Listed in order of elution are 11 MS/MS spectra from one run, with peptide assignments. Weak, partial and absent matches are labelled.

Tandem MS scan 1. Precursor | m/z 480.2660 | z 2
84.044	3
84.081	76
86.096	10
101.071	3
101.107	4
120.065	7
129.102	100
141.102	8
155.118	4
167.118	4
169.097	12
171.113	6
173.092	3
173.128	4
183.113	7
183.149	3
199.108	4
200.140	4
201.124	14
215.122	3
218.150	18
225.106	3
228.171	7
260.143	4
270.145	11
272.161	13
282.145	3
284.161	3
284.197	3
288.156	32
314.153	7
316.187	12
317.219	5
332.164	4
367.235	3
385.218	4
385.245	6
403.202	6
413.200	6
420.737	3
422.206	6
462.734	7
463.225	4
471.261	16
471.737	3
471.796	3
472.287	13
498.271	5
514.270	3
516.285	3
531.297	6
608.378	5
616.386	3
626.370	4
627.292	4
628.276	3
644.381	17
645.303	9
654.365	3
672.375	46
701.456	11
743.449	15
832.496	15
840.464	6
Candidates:
#1 KM(+15.99)LPSVPAT, highly likely, 90%
Monoisotopic mass: 958.5158 Da | Backbone bonds with an ion: 3 of 8 | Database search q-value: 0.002
Matched peaks: y1 (120.065), y3 (288.156), b6 (672.375), b7++ (385.218), b8 (840.464), b8++ (420.737), y2-H2O (173.092), y3-H2O (270.145), b6-CH4SO (608.378), b6-H2O (654.365), a1 (101.107), precursor-H2O++ (471.261), internal-PSV (284.161), immonium K-NH3 (84.081), immonium L/I (86.096)
Likely interfering peptide: KMTVAIVKA [z=2] - y2 (218.150), b2 (260.143), y3 (317.219), b5 (531.297), b6 (644.381), y7 (701.456), b7 (743.449), y8 (832.496)

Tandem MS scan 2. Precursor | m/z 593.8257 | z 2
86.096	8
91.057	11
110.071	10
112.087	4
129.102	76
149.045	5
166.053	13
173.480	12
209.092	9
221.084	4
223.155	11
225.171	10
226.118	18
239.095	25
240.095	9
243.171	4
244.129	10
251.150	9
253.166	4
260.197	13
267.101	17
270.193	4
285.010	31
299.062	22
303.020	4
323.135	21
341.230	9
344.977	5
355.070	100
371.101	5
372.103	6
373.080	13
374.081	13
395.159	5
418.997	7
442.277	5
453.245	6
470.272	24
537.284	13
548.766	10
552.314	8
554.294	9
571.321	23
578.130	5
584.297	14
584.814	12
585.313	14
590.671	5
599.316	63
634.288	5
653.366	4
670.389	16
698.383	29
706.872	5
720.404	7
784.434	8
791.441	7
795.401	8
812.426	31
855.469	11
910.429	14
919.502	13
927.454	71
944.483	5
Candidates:
#1 RLAEEVNDKL, almost certain, 99%
Monoisotopic mass: 1185.6354 Da | Backbone bonds with an ion: 7 of 9 | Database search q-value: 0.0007
Matched peaks: y2 (260.197), b2 (270.193), b3 (341.230), b4 (470.272), b5 (599.316), b6 (698.383), b7 (812.426), b8 (927.454), y2-NH3 (243.171), b2-NH3 (253.166), b4-NH3 (453.245), b7-NH3 (795.401), b8-NH3 (910.429), a4 (442.277), a5 (571.321), a6 (670.389), a7 (784.434), precursor-H2O++ (584.814), precursor-NH3++ (585.313), immonium L/I (86.096), immonium R-NH3 (112.087)

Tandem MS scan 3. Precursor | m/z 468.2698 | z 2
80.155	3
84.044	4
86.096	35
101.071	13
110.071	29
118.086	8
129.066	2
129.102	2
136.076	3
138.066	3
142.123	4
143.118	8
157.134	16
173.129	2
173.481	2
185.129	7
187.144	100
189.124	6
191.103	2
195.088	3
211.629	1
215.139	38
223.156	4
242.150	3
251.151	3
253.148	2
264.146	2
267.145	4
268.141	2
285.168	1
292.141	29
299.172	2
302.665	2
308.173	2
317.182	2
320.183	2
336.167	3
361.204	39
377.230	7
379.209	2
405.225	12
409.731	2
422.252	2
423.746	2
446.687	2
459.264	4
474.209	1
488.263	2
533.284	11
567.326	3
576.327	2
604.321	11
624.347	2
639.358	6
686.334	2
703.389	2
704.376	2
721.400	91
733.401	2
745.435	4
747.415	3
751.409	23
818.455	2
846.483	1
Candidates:
#1 TLPGHIQAV, almost certain, 99%
Monoisotopic mass: 934.5236 Da | Backbone bonds with an ion: 6 of 8 | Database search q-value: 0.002
Matched peaks: y1 (118.086), y2 (189.124), y3 (317.182), y5 (567.326), y6 (624.347), y7 (721.400), y7++ (361.204), b2 (215.139), b7 (747.415), b8 (818.455), b8++ (409.731), y3-H2O (299.172), y7-NH3 (704.376), b5-H2O (488.263), a2 (187.144), precursor-H2O++ (459.264), internal-GH (195.088), internal-HI-CO (223.156), internal-IQ (242.150), internal-HI (251.151), internal-PGH (292.141), internal-GHI (308.173), internal-HIQ (379.209), internal-LPGH (405.225), internal-PGHIQ (533.284), internal-PGHIQA (604.321), immonium Q-NH3 (84.044), immonium L/I (86.096), immonium Q (101.071), immonium H (110.071)

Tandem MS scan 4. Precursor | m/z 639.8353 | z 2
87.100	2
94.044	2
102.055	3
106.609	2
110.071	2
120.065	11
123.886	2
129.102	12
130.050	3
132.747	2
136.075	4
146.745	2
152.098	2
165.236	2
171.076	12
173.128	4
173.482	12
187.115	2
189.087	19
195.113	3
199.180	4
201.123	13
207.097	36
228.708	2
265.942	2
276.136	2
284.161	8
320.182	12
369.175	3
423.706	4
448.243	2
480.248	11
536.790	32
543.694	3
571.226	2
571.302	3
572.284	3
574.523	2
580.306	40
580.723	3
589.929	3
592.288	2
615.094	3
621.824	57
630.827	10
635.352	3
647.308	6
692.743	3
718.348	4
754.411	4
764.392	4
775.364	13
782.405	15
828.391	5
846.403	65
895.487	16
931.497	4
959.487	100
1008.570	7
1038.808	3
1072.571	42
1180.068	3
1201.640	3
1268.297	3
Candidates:
#1 KM(+15.99)IEEAGAIIST, almost certain, 99%
Monoisotopic mass: 1277.6537 Da | Backbone bonds with an ion: 8 of 11 | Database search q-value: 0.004
Matched peaks: y1 (120.065), y2 (207.097), y3 (320.182), b2 (276.136), b5 (647.308), b6 (718.348), b7 (775.364), b8 (846.403), b8++ (423.706), b9 (959.487), b9++ (480.248), b10 (1072.571), b10++ (536.790), b11++ (580.306), y1-H2O (102.055), y2-H2O (189.087), b8-CH4SO (782.405), b8-H2O (828.391), b9-CH4SO (895.487), b10-CH4SO (1008.570), b11-H2O++ (571.302), a9 (931.497), precursor-H2O++ (630.827), internal-IS-CO (173.128), internal-IS (201.123)

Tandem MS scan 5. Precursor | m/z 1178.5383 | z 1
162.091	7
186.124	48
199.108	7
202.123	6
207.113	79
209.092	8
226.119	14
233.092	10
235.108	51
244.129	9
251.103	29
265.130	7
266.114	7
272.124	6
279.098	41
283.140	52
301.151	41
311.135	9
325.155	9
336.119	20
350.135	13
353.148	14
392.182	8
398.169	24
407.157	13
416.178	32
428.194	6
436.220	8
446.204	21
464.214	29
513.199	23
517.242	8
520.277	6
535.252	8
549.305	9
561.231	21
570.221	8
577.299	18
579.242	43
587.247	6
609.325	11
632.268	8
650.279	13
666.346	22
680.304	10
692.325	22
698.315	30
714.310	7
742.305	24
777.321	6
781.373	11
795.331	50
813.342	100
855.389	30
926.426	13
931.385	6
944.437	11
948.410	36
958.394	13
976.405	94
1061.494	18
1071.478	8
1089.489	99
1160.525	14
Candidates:
#1 YAYDGKDYIA, about even, 60%
#2 YAYDGKDYLA, about even, 40%
The I/L forms fit the peaks equally well.
Matched peaks for the leading candidate: y5 (609.325), y6 (666.346), y7 (781.373), y8 (944.437), b2 (235.108), b3 (398.169), b4 (513.199), b5 (570.221), b6 (698.315), b7 (813.342), b8 (976.405), b9 (1089.489), y8-H2O (926.426), b6-H2O (680.304), b7-H2O (795.331), b8-H2O (958.394), b9-H2O (1071.478), a2 (207.113), a8 (948.410), a9 (1061.494), precursor-H2O (1160.525), internal-GK (186.124), internal-KD (244.129), internal-YD-CO (251.103), internal-YD (279.098), internal-DGK (301.151), internal-YDG (336.119), internal-AYD (350.135), internal-DYI (392.182), internal-AYDG (407.157), internal-DGKD (416.178), internal-YDGK (464.214), internal-KDYI (520.277)

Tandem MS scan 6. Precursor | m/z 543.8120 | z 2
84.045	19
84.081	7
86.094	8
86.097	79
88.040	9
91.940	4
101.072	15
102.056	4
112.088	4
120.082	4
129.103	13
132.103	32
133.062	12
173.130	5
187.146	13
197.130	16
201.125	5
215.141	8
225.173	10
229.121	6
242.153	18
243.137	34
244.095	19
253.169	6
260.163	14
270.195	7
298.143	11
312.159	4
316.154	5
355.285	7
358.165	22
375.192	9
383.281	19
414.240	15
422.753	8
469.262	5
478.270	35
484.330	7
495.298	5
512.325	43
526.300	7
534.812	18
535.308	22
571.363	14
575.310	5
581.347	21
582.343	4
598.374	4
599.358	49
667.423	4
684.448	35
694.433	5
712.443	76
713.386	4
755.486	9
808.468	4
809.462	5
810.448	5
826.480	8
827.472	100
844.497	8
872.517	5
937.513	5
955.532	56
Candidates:
#1 RLLESLDQL, almost certain, 99%
Monoisotopic mass: 1085.6081 Da | Backbone bonds with an ion: 7 of 8 | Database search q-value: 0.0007
Matched peaks: y1 (132.103), y2 (260.163), y3 (375.192), y5 (575.310), b2 (270.195), b3 (383.281), b4 (512.325), b5 (599.358), b6 (712.443), b7 (827.472), b7++ (414.240), b8 (955.532), b8++ (478.270), y2-H2O (242.153), y2-NH3 (243.137), y3-NH3 (358.165), b2-NH3 (253.169), b4-NH3 (495.298), b5-H2O (581.347), b6-H2O (694.433), b7-H2O (809.462), b7-NH3 (810.448), b8-H2O (937.513), b8-H2O++ (469.262), a3 (355.285), a4 (484.330), a5 (571.363), a6 (684.448), precursor-H2O++ (534.812), precursor-NH3++ (535.308), internal-SL-CO (173.130), internal-SL (201.125), internal-LD (229.121), internal-DQ (244.095), internal-SLD-H2O (298.143), internal-SLD (316.154), immonium E-H2O (84.045), immonium L/I (86.097), immonium D (88.040), immonium Q (101.072), immonium E (102.056), immonium R-NH3 (112.088)

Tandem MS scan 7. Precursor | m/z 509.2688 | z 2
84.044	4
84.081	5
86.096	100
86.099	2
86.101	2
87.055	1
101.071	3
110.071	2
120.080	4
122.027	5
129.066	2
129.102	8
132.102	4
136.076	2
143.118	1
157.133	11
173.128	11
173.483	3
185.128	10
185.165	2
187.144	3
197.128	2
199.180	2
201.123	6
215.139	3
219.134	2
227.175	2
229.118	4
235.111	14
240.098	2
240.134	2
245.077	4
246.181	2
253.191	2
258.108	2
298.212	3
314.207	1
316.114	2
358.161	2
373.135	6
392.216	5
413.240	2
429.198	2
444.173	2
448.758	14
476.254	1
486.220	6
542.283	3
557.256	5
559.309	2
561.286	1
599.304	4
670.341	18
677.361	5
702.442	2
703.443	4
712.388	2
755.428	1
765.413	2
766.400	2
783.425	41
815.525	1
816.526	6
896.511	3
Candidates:
#1 ALIDEQILC, almost certain, 99%
Monoisotopic mass: 1016.5212 Da | Backbone bonds with an ion: 7 of 8 | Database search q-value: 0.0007
Matched peaks: y1 (122.027), y2 (235.111), y4 (476.254), b2 (185.128), b3 (298.212), b4 (413.240), b5 (542.283), b6 (670.341), b7 (783.425), b8 (896.511), b7-H2O (765.413), b7-NH3 (766.400), a2 (157.133), a7 (755.428), internal-LI-CO (199.180), internal-ID-CO (201.123), internal-LI (227.175), internal-ID (229.118), internal-EQ-H2O (240.098), internal-DE (245.077), internal-EQ (258.108), internal-IDE (358.161), internal-DEQ (373.135), internal-IDEQ (486.220), immonium E-H2O (84.044), immonium L/I (86.096), immonium Q (101.071)

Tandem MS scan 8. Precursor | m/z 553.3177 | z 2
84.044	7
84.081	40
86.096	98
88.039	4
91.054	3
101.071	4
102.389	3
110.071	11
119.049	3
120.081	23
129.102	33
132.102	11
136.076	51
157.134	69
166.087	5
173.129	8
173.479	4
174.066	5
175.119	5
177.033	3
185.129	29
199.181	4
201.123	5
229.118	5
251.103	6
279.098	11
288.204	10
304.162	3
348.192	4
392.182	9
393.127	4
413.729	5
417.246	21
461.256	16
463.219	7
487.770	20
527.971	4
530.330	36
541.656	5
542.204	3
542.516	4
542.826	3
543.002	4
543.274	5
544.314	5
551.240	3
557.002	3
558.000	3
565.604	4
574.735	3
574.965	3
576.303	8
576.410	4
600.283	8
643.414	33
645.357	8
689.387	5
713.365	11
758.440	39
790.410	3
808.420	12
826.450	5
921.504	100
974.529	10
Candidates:
#1 AIYDLIERI, almost certain, 99%
Monoisotopic mass: 1104.6179 Da | Backbone bonds with an ion: 7 of 8 | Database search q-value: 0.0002
Matched peaks: y1 (132.102), y2 (288.204), y3 (417.246), y4 (530.330), y5 (643.414), y6 (758.440), y7 (921.504), y7++ (461.256), b2 (185.129), b3 (348.192), b4 (463.219), b5 (576.303), b6 (689.387), b8 (974.529), b8++ (487.770), a2 (157.134), precursor-H2O++ (544.314), internal-DL-CO (201.123), internal-DL (229.118), internal-YD-CO (251.103), internal-YD (279.098), internal-IYD (392.182), immonium E-H2O (84.044), immonium L/I (86.096), immonium D (88.039), immonium Y (136.076)

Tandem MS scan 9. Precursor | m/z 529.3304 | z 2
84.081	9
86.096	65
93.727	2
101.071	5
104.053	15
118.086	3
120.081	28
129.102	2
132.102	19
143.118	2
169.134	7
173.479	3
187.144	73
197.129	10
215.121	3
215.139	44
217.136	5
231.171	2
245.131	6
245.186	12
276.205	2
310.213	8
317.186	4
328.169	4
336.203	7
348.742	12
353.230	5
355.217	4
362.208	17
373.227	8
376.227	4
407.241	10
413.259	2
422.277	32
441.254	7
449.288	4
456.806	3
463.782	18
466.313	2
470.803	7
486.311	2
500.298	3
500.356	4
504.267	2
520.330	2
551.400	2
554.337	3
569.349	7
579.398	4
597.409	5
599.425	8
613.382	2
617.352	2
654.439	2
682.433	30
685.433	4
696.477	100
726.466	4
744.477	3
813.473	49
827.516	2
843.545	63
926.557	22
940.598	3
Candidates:
#1 KLMPVIMII, almost certain, 99%
Monoisotopic mass: 1056.6439 Da | Backbone bonds with an ion: 5 of 8 | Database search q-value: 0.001
Matched peaks: y1 (132.102), y2 (245.186), y3 (376.227), y6 (685.433), b3 (373.227), b5 (569.349), b6 (682.433), b7 (813.473), b7++ (407.241), b8 (926.557), b8++ (463.782), b3-H2O (355.217), a6 (654.439), internal-PVI (310.213), internal-MPV (328.169), internal-LMPV (441.254), internal-PVIMI (554.337), immonium K-NH3 (84.081), immonium L/I (86.096), immonium M (104.053)
Likely interfering peptide: TLFPVRLLV [z=2] - y1 (118.086), b2 (215.139), y2 (231.171), b3 (362.208), y4 (500.356), y5 (599.425), y6 (696.477), b7 (827.516), y7 (843.545), b8 (940.598)

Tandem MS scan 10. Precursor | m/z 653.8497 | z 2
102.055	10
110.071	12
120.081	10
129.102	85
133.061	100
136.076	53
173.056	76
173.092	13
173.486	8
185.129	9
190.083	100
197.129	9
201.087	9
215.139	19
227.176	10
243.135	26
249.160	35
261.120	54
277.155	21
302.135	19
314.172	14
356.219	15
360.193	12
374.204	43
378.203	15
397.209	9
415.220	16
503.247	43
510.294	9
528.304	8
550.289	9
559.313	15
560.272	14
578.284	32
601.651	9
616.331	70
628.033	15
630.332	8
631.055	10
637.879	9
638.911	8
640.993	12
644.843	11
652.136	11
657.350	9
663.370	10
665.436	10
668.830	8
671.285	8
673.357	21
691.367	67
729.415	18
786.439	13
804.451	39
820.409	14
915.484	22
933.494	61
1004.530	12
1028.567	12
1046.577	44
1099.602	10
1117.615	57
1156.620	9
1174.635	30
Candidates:
#1 YLTAEILELAGN, almost certain, 99%
Monoisotopic mass: 1305.6816 Da | Backbone bonds with an ion: 9 of 11 | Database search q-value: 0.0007
Matched peaks: y1 (133.061), y2 (190.083), y3 (261.120), y4 (374.204), y5 (503.247), y6 (616.331), y7 (729.415), b2 (277.155), b3 (378.203), b5 (578.284), b6 (691.367), b7 (804.451), b8 (933.494), b9 (1046.577), b10 (1117.615), b11 (1174.635), y2-NH3 (173.056), b3-H2O (360.193), b5-H2O (560.272), b6-H2O (673.357), b7-H2O (786.439), b8-H2O (915.484), b9-H2O (1028.567), b10-H2O (1099.602), b11-H2O (1156.620), a2 (249.160), a5 (550.289), a6 (663.370), precursor-H2O++ (644.843), internal-TA (173.092), internal-LA (185.129), internal-LT-H2O (197.129), internal-AE (201.087), internal-LT (215.139), internal-IL (227.176), internal-EI (243.135), internal-TAE (302.135), internal-AEI (314.172), internal-EIL (356.219), internal-LTAE (415.220), immonium E (102.055), immonium Y (136.076)

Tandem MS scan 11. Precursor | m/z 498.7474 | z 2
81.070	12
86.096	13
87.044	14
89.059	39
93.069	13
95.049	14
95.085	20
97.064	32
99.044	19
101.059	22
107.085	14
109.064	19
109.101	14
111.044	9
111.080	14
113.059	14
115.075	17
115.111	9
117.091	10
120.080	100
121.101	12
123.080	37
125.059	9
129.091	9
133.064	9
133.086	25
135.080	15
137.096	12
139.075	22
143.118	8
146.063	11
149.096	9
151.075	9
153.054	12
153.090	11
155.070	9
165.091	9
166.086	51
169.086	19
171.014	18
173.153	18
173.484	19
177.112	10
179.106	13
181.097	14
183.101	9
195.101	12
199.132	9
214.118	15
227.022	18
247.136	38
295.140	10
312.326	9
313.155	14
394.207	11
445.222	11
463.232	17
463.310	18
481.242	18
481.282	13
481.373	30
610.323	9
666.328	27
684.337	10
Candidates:
#1 (+42.01)-MVNPTVFF, highly likely, 90%
Monoisotopic mass: 995.4786 Da | Backbone bonds with an ion: 3 of 7 | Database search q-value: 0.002
Matched peaks: y1 (166.086), y2 (313.155), y5 (610.323), b6 (684.337), b6-H2O (666.328), a1 (146.063), immonium F (120.080)

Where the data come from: Taxon: Homo sapiens. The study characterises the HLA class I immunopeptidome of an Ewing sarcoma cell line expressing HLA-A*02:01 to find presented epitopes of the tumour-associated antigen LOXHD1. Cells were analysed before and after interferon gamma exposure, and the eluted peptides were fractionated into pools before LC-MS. Sample conditions: run type: fraction series; strain: SK-N-MC expressing HLA-A*02:01; material: cells; health: Ewing sarcoma; treatment: interferon gamma; dose: 100 IU/mL; time: 24 h; extract: HLA class I peptides (bb7.2 immunoprecipitation); fraction: 5. Sample preparation did not include digestion with a protease. Measured on Orbitrap Fusion (HCD).